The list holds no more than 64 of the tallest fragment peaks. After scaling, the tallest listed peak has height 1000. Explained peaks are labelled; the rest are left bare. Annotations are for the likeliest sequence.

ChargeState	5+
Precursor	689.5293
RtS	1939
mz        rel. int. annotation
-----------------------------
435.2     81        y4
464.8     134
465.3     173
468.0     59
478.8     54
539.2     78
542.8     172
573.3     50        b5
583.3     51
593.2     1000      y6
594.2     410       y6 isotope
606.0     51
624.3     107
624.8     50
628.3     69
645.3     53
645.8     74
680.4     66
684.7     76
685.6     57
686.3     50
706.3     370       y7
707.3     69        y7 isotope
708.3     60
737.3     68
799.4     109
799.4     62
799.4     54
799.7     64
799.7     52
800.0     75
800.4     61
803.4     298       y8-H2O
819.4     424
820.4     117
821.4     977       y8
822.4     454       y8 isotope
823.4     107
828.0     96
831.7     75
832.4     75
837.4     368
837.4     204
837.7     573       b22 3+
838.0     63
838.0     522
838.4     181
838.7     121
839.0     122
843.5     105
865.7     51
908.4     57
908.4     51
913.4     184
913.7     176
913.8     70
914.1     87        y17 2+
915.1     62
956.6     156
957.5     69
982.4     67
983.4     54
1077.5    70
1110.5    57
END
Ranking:
1) KSEVEYYAMLSKTSVHHYAGNNIDLGTAC(+57.02)GK, probability 0.90
PTMs: carbamidomethylation on C29
Elemental formula: C149H231N41O49S2
Monoisotopic mass: 3442.6286 Da
Precursor error: -5.4 ppm
Bonds covered: 7 of 30
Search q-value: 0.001
Source protein: 60S large subunit ribosomal protein eL30 (A0A7L5NT21)
Precursor neutral mass: 3442.610 Da
Stretches of unproven order: K1-E5, Y6-S14, V15-N22, G26-T27, A28-K31

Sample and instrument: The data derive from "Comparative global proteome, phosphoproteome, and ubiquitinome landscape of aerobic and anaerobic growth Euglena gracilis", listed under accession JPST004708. Species sampled: Euglena gracilis. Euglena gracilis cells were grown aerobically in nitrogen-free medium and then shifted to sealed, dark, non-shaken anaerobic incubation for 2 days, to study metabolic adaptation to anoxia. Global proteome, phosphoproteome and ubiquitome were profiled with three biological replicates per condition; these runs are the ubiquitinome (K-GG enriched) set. Experimental condition: strain: NIES-48; material: cells; treatment: aerobic; medium: nitrogen-free modified Cramer-Myers medium pH 3.5; extract: K-epsilon-GG ubiquitin remnant peptide enrichment; method: timsTOF HT, 60 min gradient, DDA. The peptides come from proteins digested with trypsin. MS2 resolution: low (0.5 m/z tolerance).